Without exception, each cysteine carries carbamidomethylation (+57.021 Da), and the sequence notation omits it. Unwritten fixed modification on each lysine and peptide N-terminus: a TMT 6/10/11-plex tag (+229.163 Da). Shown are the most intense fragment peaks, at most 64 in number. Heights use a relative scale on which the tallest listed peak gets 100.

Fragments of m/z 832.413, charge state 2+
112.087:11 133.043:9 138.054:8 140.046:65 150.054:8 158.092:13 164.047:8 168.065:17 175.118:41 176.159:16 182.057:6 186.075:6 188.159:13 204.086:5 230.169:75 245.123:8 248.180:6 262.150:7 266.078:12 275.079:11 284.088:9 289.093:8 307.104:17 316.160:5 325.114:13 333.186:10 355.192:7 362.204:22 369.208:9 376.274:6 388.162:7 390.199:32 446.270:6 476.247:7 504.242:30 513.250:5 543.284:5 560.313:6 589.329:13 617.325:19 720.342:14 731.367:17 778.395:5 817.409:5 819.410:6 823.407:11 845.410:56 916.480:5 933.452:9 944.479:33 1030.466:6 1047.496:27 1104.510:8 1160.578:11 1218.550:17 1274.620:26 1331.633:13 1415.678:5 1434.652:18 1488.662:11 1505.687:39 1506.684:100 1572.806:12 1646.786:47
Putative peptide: CNINNVCNLASR
Conf.: 0.99
Monoisotopic mass: 1662.8133 Da
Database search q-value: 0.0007
Peptide ends: one end was not made by the enzyme
Residues whose order the peaks leave open: none
Assigned peaks: 230.17 -> tag ion; 845.41 -> b5+; 175.12 -> y1+; 944.48 -> b6+; 390.20 -> b1+; 504.24 -> b2+; 1047.50 -> y9+; 1274.62 -> y11+; 362.20 -> a1+; 617.33 -> b3+; 1218.55 -> b8+; 731.37 -> b4+; 720.34 -> y6+; 1331.63 -> b9+; 589.33 -> a3+; 158.09 -> y1-NH3+; 112.09 -> imm R-NH3; 1160.58 -> y10+; 275.08 -> int. CN; 823.41 -> precursor-H2O++; 333.19 -> y3+; 933.45 -> y8+; 133.04 -> imm C(cam); 245.12 -> y2-NH3+; 1104.51 -> b7+; 476.25 -> a2+; 262.15 -> y2+; 388.16 -> int. CNL; 819.41 -> y7+; 560.31 -> y5+; 446.27 -> y4+; 1030.47 -> y9-NH3+; 916.48 -> a6+; 316.16 -> y3-NH3+; 543.28 -> y5-NH3+

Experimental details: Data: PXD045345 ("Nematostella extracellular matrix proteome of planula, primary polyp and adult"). Sample species: Nematostella vectensis. Digested with trypsin. The measurements were made on Q Exactive.